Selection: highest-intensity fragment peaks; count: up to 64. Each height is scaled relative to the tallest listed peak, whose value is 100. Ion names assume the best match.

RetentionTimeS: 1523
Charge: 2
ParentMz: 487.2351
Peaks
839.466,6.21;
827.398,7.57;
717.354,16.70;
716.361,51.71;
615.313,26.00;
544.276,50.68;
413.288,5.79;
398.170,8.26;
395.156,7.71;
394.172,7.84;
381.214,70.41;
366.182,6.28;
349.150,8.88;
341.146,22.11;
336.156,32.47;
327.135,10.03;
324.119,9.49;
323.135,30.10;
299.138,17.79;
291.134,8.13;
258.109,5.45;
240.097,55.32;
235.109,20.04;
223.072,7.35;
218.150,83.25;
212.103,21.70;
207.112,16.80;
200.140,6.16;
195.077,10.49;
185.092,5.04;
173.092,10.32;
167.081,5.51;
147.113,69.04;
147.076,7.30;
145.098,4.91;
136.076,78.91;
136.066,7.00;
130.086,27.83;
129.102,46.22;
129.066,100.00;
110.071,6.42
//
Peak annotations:
ion	m/z
y1-H2O	129.102
y1-NH3	130.086
imm(Y)	136.076
internal-TA-CO	145.098
y1	147.113
internal-TA	173.092
y2-H2O	200.140
internal-AY-CO	207.112
y2	218.150
internal-AY	235.109
b2-H2O	240.097
b2	258.109
internal-YY-CO	299.138
internal-YY	327.135
internal-TAY	336.156
b3-H2O	341.146
y3	381.214
internal-AYY	398.170
y4	544.276
y5	615.313
y6	716.361
y7-NH3	827.398
Top hit: EQTAYYAK
Confidence: 99%
Monoisotopic mass: 972.4553 Da
Error: +0.4 ppm
Backbone bonds with an ion: 6 of 7
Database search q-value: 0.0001
Protein's organism: Solanum lycopersicum
Order not shown by the fragments: E1-Q2

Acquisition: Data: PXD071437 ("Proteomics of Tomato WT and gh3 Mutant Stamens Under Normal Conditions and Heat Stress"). This sample is of Solanum lycopersicum origin. Experimental condition: strain: Micro-Tom; material: stamens from 10 mm floral buds. Proteins were cut into peptides with trypsin. Spectra from Q Exactive.